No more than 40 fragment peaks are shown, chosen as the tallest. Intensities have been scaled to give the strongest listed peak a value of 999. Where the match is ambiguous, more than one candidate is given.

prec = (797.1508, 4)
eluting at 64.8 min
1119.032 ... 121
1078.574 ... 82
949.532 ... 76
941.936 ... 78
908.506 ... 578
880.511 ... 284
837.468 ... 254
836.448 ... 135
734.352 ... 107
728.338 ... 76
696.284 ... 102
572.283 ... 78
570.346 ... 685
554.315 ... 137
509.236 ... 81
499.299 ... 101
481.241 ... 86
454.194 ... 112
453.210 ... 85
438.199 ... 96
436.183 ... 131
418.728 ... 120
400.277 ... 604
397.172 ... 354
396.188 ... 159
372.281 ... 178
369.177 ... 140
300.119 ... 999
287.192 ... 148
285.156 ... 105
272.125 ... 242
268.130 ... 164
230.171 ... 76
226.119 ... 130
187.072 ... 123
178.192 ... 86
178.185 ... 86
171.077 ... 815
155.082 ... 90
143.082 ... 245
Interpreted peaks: y5 (499.299) | y15^2 (734.352) | y20^2 (941.936) | y24^2 (1119.032) | b1 +(tmt)-G (287.192) | b4 +PP(ox)G (554.315) | b7 +PQG (836.448) | b8 +L (949.532) | tag ion (230.171)
Leading candidate: (tmt)-GPP(ox)GPQGLP(ox)GLAGTAGEP(ox)GRDGNPGSDGLPGR
Assignment confidence: less likely, 15%
Also possible: (tmt)-GPP(ox)GPQGLP(ox)GLAGTAGEPGRDGNP(ox)GSDGLPGR (less likely, 15%)
These differ only in where the modification sits.
Neutral mass: 3184.574 Da

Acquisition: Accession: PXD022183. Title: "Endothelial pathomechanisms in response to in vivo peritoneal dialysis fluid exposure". Derived from Homo sapiens. Proteins were subjected to digestion with trypsin. Acquisition details: instrument Q Exactive, fragmentation HCD.